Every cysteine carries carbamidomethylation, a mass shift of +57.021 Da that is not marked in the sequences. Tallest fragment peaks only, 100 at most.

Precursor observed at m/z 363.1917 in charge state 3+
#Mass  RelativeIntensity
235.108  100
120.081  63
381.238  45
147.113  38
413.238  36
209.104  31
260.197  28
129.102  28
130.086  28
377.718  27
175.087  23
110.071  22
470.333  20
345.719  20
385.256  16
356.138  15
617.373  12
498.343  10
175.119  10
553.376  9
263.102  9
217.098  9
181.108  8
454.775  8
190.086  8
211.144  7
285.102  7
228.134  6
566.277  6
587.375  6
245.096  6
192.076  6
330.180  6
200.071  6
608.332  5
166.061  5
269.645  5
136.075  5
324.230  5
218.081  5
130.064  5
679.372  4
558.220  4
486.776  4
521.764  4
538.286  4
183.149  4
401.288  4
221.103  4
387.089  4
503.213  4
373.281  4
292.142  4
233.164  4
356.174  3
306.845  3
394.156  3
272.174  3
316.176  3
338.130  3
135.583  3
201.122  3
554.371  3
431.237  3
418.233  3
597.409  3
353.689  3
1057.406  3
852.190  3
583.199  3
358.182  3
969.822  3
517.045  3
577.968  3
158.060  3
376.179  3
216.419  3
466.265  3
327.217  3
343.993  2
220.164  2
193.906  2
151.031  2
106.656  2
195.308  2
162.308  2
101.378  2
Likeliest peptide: DFAHM(ox)PLLK, probability 99%
Chemical formula: C50H78N12O13S
Monoisotopic mass: 1086.5532 Da
Matched intensity: 66%
Organism: Homo sapiens
Fragment matches:
110.07,immonium H
120.08,immonium F
129.10,y1-H2O
130.09,y1-NH3
147.11,y1
181.11,internal AH-CO
183.15,internal PL-CO
209.10,internal AH
211.14,internal PL
235.11,a2
245.10,internal M(ox)P
260.20,y2
263.10,b2
285.10,internal HM(ox)
324.23,internal PLL
345.72,y6-CH4SO(2+)
356.14,internal AHM(ox)
356.17,internal FAH
358.18,internal M(ox)PL
373.28,y3
377.72,y6(2+)
381.24,y7-CH4SO(2+)
413.24,y7(2+)
470.33,y4
617.37,y5

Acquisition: Species sampled: Homo sapiens. Proteolysis was carried out with trypsin. These are HCD spectra.